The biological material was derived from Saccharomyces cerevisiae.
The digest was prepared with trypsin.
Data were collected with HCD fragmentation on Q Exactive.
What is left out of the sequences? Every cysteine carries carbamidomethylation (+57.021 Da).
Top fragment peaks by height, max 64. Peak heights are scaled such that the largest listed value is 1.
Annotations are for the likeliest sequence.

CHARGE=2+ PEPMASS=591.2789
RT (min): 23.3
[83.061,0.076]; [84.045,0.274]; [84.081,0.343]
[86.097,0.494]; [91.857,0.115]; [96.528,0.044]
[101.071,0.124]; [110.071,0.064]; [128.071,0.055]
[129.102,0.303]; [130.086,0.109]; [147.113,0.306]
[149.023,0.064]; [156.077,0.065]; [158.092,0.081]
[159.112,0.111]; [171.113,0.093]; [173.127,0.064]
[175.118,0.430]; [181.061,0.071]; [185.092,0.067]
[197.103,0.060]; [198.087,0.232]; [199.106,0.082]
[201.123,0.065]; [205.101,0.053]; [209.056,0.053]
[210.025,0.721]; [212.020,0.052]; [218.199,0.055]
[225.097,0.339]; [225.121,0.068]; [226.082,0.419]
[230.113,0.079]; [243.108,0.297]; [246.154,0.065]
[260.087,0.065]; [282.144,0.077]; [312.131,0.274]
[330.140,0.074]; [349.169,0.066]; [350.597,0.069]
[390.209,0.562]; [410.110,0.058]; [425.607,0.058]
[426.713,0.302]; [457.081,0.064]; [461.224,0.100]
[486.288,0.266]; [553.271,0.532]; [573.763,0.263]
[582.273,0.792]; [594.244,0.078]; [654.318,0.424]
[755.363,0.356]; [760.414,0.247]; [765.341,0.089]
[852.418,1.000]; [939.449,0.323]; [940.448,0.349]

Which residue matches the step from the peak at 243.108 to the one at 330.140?
The separation is 87.032, consistent with serine (S) at residue mass 87.032.

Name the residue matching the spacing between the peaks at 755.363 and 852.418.
The spacing of 97.055 matches proline (P), whose residue mass is 97.053.

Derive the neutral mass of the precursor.
A neutral mass of 1180.543 Da follows from (m/z − 1.00728) × 2.

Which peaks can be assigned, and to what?
84.045 [Q-NH3 immonium] | 101.071 [a1] | 158.092 [y1-NH3] | 171.113 [internal PT-CO] | 175.118 [y1] | 185.092 [internal SP] | 199.106 [internal PT] | 225.097 [b2-H2O] | 226.082 [b2-NH3] | 243.108 [b2] | 312.131 [b3-H2O] | 330.140 [b3] | 390.209 [y4] | 426.713 [y8++] | 461.224 [y9-H2O++] | 553.271 [y5] | 582.273 [precursor-H2O++] | 654.318 [y6] | 755.363 [y7] | 852.418 [y8] | 939.449 [y9] | 940.448 [y9 iso1]

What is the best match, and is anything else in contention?
QNSPTTYGASR 99%

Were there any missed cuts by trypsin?
The peptide contains none.

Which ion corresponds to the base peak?
The signal at m/z 852.418 corresponds to y8, namely the last 8 residues (PTTYGASR), charge 1+.

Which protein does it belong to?
RNA polymerase-associated protein LEO1 (LEO1, P38439), residues 370 to 380.